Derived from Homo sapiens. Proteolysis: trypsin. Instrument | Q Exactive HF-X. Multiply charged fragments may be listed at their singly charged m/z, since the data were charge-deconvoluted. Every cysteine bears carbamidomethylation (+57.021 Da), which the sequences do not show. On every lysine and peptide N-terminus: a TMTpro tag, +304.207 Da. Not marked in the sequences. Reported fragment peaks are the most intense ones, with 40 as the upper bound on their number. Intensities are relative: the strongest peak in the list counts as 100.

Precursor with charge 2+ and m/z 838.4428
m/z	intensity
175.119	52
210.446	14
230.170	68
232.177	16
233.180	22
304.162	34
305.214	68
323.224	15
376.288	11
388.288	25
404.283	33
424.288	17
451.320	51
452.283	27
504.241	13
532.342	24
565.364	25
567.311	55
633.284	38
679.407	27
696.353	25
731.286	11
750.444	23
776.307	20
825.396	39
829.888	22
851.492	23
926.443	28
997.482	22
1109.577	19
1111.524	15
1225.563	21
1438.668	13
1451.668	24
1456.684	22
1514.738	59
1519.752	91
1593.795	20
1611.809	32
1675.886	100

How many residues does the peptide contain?
Number of residues: 9.

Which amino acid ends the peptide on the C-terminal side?
Residue: lysine (K).

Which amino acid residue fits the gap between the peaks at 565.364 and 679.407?
Observed difference: 114.043. Matching residue: asparagine (N). Residue mass: 114.043.

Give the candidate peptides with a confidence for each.
FDEETANNK
Probability correct: 0.99
Could also be: n/a

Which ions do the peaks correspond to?
whole tag at 305.214, a1 at 424.288, y1 at 451.320, b1 at 452.283, y2 at 565.364, b2 at 567.311, y3 at 679.407, b3 at 696.353, y4 at 750.444, b4 at 825.396, y5 at 851.492, b5 at 926.443, b6 at 997.482, y7 at 1109.577, b7 at 1111.524, b8 at 1225.563, prec at 1675.886

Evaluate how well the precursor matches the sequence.
The theoretical m/z is 838.4428, which gives an error of 0.0 ppm.

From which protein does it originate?
Tropomodulin-2 (TMOD2, Q9NZR1), residues 149 to 157.

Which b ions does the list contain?
b1, b2, b3, b4, b5, b6, b7 and b8.